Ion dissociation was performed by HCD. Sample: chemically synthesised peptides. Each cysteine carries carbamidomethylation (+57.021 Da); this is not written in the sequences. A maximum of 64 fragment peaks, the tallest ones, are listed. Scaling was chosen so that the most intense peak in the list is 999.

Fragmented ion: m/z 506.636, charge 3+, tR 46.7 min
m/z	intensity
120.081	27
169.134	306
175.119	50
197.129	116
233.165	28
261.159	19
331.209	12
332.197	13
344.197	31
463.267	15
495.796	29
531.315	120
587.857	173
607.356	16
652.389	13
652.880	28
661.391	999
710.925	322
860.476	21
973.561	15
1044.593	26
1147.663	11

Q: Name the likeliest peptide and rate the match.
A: PVFLALNRYIGVR
Match confidence: 99%
Lower-ranked matches: none in contention

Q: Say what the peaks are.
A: 120.081 is imm. F | 169.134 is a2 | 175.119 is y1 | 197.129 is b2 | 233.165 is FL-CO internal | 261.159 is FL internal | 331.209 is y3 | 332.197 is FLA internal | 344.197 is b3 | 495.796 is y8++ | 531.315 is y9++ | 587.857 is y10++ | 607.356 is y5 | 652.880 is y11-NH3++ | 661.391 is y11++ | 710.925 is y12++ | 860.476 is y7-NH3 | 973.561 is y8-NH3 | 1044.593 is y9-NH3

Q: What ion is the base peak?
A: Ion: y11++. m/z: 661.391. Corresponds to the last 11 residues (FLALNRYIGVR), charge 2+.